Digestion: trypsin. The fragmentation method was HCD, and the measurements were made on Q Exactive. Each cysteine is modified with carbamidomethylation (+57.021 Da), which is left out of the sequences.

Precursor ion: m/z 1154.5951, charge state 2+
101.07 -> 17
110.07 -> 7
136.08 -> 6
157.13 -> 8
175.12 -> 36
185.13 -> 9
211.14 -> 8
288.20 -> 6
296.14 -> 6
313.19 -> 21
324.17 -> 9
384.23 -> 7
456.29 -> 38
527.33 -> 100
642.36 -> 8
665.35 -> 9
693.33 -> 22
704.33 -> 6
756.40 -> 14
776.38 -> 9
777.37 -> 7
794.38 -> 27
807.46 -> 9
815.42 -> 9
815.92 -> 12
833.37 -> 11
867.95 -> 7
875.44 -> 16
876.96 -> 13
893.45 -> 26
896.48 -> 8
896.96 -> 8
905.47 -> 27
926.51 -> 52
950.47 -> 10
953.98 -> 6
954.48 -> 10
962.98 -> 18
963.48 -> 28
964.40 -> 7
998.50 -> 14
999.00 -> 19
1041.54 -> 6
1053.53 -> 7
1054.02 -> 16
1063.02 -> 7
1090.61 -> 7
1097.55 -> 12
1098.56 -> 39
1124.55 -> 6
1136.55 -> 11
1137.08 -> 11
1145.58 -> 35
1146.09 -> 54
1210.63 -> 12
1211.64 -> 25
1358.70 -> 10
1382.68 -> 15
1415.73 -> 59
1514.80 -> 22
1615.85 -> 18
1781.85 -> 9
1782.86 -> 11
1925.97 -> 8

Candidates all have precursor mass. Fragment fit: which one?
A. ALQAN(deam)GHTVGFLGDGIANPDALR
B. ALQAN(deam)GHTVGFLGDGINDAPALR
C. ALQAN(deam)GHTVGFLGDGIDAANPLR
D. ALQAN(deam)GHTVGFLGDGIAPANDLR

Best fit: B

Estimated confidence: very strong
Annotated peaks:
101.07: imm Q
110.07: imm H
157.13: a2
175.12: y1
185.13: b2
288.20: y2
296.14: int. GHT
313.19: b3
384.23: b4
456.29: y4
527.33: y5
642.36: y6
693.33: b7
756.40: y7
776.38: b8-H2O
794.38: b8
867.95: y17-H2O^2
875.44: b9-H2O
876.96: y17^2
893.45: b9
896.96: y18-NH3^2
905.47: y18^2
926.51: y9
950.47: b10
953.98: y19-H2O^2
954.48: y19-H2O^2 iso1
962.98: y19^2
963.48: y19^2 iso1
998.50: y20^2
999.00: y20^2 iso1
1041.54: y10
1053.53: y21-H2O^2
1054.02: y21-NH3^2
1097.55: b11
1098.56: y11
1145.58: precursor-H2O^2
1146.09: precursor-NH3^2
1210.63: b12
1211.64: y12
1382.68: b14
1415.73: y14
1514.80: y15
1615.85: y16
1781.85: b18
1782.86: b18 iso1